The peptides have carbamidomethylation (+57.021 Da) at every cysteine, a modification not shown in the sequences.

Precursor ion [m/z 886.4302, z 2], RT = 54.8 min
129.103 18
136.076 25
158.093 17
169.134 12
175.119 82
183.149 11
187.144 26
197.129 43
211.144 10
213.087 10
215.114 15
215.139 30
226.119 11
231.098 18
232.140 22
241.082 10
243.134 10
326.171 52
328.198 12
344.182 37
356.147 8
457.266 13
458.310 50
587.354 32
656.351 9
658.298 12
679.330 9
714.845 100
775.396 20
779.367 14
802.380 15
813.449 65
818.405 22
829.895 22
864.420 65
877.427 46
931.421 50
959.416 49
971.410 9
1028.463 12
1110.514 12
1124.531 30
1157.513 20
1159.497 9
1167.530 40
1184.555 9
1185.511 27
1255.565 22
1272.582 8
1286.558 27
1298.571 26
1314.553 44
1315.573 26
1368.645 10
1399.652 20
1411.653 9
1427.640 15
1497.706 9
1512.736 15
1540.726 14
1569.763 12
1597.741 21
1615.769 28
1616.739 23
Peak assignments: no ion series assigned
Top candidate: none found
Precursor neutral mass: 1770.846 Da

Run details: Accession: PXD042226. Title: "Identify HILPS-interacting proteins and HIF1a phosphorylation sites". This sample is of Homo sapiens origin. Conditions of this sample: material: in vitro kinase reaction (recombinant GST-HIF1a); treatment: kinase: PLK1 T210D (active). Digested with trypsin. MS2 spectra: HCD, acquired on Q Exactive.